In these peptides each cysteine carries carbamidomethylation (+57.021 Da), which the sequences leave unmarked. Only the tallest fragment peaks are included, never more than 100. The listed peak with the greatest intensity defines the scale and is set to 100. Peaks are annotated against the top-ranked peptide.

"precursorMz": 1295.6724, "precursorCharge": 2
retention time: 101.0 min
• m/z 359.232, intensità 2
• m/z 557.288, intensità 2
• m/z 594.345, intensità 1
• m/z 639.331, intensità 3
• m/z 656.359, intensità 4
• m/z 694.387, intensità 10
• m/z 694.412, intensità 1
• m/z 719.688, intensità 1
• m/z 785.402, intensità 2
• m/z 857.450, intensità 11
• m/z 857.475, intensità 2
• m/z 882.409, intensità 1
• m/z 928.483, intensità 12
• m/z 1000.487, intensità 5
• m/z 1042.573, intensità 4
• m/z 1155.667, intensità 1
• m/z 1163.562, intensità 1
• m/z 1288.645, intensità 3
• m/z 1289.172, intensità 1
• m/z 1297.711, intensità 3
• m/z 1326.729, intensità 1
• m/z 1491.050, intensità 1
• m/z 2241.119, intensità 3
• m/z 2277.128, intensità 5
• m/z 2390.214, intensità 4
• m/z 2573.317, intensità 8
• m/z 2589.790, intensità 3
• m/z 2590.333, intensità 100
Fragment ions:
- 2590.333: prec
- 928.483: y8
- 857.450: y7
- 694.387: y6
- 1000.487: b9
- 2277.128: y20
- 2390.214: y21
- 656.359: b6
- 639.331: b6-NH3
- 785.402: b7
- 557.288: b5
- 1326.729: y12
- 1163.562: b10
- 882.409: b8-NH3
Assignment: SIIENVENTYTTALLAYTFSLAR
Match confidence: high
Modified residues: none
Formula: C117H184N28O38
Monoisotopic mass: 2589.3326 Da
Mass error: -0.9 ppm
Explained intensity: 82%
Bonds covered: 11 of 22
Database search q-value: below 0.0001
Observed mass: 2589.330 Da
Residues whose order the peaks leave open: S1-I2, E4-N5, N8-T9, T12-L15, T18-R23

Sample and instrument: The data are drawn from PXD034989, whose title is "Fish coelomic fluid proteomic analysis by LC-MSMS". enzyme=trypsin. These spectra were measured on timsTOF Pro.